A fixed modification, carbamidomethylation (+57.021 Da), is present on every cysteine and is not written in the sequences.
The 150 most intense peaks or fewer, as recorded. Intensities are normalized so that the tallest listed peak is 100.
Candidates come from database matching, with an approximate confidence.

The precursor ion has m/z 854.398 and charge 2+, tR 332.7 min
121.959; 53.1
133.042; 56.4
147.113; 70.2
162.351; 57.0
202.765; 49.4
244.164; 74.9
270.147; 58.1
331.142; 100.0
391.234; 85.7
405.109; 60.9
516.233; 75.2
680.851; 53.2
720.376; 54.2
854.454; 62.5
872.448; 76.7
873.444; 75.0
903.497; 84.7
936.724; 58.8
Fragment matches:
m/z 147.11: y1+
m/z 244.16: y2+
m/z 391.23: y3+
m/z 903.50: y8+
m/z 331.14: b3+
m/z 405.11: internal-CED
m/z 133.04: imm(C(cam))
Plausible peptides:
- GLCEDTEIDGQVFPK | 0.90
Mods: only the fixed ones; Formula: C73H114N18O27S; Explained intensity: 44%; Bond coverage: 5 of 14; Measured neutral mass: 1706.781 Da; Order not fixed by the main ion series: G1-C3, E4-E7, I8-V12

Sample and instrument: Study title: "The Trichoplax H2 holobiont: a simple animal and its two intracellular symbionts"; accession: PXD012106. Taxon: Trichoplax sp. H2. The digestion used trypsin. The mass spectrometer used was Q Exactive, with HCD as the fragmentation method.